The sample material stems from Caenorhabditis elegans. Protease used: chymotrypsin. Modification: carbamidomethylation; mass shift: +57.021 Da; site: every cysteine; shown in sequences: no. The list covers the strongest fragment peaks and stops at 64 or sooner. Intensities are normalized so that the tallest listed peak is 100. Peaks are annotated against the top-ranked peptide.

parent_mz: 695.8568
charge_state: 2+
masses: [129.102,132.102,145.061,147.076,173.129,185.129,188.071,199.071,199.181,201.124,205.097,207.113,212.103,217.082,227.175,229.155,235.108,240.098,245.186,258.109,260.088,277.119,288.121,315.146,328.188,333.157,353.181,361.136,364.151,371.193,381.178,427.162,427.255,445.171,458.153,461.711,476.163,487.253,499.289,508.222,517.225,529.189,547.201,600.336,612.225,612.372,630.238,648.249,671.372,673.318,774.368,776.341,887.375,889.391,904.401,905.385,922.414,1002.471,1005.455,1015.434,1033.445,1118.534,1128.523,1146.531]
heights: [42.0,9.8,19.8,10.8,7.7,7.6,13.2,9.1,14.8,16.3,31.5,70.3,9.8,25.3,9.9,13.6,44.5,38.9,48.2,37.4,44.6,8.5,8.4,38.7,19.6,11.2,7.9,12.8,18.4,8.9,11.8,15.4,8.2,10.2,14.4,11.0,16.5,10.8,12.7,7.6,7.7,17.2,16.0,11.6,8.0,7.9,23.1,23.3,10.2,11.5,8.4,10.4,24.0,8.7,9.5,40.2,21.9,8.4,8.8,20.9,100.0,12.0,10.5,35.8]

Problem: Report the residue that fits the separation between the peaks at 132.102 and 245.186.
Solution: Gap of 113.084 observed, consistent with residue mass 113.084 for leucine or isoleucine (L/I).

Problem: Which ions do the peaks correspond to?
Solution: [(132.102, "y1"), (245.186, "y2"), (145.061, "b2"), (260.088, "b3"), (361.136, "b4"), (476.163, "b5"), (547.201, "b6"), (648.249, "b7"), (776.341, "b8"), (905.385, "b9"), (1033.445, "b10"), (517.225, "b10^2"), (1146.531, "b11"), (227.175, "y2-18"), (458.153, "b5-18"), (529.189, "b6-18"), (630.238, "b7-18"), (887.375, "b9-18"), (1015.434, "b10-18"), (508.222, "b10-18^2"), (1128.523, "b11-18"), (1005.455, "a10"), (1118.534, "a11"), (199.071, "internal-DT-18"), (217.082, "internal-DT"), (240.098, "internal-EQ-18"), (258.109, "internal-EQ"), (288.121, "internal-TDA"), (353.181, "internal-EQI-18"), (371.193, "internal-EQI"), (487.253, "internal-TKEQ"), (499.289, "internal-KEQI")]

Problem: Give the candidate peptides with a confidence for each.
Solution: SGDTDATKEQILL (high)

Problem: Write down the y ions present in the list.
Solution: y1 and y2.

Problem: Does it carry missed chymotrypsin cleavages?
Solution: Yes, 1; the enzyme did not cut after L12.